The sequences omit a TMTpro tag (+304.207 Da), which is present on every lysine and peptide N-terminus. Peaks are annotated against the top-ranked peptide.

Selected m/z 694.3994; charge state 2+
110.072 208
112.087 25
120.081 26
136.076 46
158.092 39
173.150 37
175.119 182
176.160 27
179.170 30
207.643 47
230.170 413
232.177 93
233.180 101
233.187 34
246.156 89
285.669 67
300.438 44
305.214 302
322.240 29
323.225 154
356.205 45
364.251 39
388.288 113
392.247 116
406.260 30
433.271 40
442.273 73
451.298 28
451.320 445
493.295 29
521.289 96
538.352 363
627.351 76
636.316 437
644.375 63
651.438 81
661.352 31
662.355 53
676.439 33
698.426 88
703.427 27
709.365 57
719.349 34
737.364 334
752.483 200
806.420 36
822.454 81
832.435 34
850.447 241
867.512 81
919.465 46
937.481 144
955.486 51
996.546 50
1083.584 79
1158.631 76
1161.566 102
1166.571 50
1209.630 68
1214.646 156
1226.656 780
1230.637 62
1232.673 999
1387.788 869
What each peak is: 451.320 -> y1, 538.352 -> y2, 651.438 -> y3, 752.483 -> y4, 867.512 -> y5, 996.546 -> y6, 392.247 -> b1, 521.289 -> b2, 636.316 -> b3, 737.364 -> b4, 850.447 -> b5, 937.481 -> b6, 719.349 -> b4-H2O, 832.435 -> b5-H2O, 919.465 -> b6-H2O, 364.251 -> a1, 493.295 -> a2, 709.365 -> a4, 822.454 -> a5, 1387.788 -> p, 305.214 -> whole tag
Ranked matches:
* SEDTISK	weak, 50%
* SEDTLSK	weak, 50%
Mass alone cannot separate the I and L versions.

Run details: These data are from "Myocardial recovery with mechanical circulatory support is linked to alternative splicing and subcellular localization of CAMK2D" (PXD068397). The sample derives from Homo sapiens. Protease: trypsin. Instrument for these spectra: Q Exactive HF-X. These are deconvoluted peaks, so an ion of higher charge, the precursor included, can appear at its 1+ m/z.